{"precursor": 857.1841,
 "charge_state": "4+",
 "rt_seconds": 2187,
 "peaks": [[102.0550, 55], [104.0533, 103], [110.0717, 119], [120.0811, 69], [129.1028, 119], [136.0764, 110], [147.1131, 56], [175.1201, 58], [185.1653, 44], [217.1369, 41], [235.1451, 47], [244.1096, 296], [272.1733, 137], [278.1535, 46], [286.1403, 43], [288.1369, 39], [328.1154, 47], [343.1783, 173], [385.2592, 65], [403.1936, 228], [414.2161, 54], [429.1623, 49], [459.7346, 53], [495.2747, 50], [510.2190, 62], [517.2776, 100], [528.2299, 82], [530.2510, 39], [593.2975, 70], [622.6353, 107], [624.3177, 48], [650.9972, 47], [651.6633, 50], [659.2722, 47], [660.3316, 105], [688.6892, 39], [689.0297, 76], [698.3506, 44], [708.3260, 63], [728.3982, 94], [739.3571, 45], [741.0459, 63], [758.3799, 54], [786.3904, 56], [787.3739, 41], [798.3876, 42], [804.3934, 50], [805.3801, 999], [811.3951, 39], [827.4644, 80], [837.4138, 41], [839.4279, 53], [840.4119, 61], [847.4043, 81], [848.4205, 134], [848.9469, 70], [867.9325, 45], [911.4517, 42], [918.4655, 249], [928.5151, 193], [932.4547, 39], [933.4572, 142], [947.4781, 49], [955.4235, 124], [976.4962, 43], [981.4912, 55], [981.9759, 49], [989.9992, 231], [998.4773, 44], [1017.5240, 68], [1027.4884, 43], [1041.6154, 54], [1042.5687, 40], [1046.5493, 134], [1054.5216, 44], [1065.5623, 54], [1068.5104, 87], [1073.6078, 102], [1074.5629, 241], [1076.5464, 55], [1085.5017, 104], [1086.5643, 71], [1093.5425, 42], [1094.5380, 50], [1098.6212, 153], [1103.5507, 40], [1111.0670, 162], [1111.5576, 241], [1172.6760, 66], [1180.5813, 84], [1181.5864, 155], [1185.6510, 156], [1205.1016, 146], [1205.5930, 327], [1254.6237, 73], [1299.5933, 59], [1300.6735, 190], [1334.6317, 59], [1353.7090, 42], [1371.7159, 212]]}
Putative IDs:
1. IMIHEDTDISKMHSLNLIEMGVIPDDTVMK, 99%
Chemical formula: C147H245N37O48S4
Monoisotopic mass: 3424.6751 Da
Error: +9.4 ppm
Cleavages seen: 17 of 29
Source protein: Ribonuclease J (rnj, Q6M173)
Protein's organism: Methanococcus maripaludis
Precursor neutral mass: 3424.707 Da
Residues whose order the peaks leave open: I1-H4, T7-D8, S10-N16, D26-V28
Fragment annotation:
805.3801 → y7
1205.5930 → y11
918.4655 → y8
1074.5629 → y10
989.9992 → b17++
403.1936 → y7++
1111.0670 → b19++
1205.1016 → b21++
933.4572 → b16++
1046.5493 → b18++
955.4235 → b8
129.1028 → y1-H2O
110.0717 → imm(H)
622.6353 → b16+++
660.3316 → b17+++
104.0533 → imm(M)
1068.5104 → b9
528.2299 → internal PDDTV
1254.6237 → b22++
593.2975 → y5
1017.5240 → y9
741.0459 → b19+++
708.3260 → y6
1334.6317 → y12
147.1131 → y1
981.4912 → b17-NH3++
102.0550 → imm(E)
459.7346 → y8++
495.2747 → b4
429.1623 → internal PDDT
624.3177 → b5
328.1154 → internal PDD
659.2722 → internal PDDTVM
278.1535 → y2
739.3571 → b6
217.1369 → a2
787.3739 → y7-H2O
288.1369 → internal MGV

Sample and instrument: The study covers Nitratidesulfovibrio vulgaris str. Hildenborough and Methanococcus maripaludis S2. Recorded for this sample: material: whole cells; medium: CCMA medium, anaerobic, 37 °C; time: stationary phase. The peptides come from proteins digested with trypsin. The instrument in this experiment was Orbitrap Exploris 480; ions were fragmented by HCD.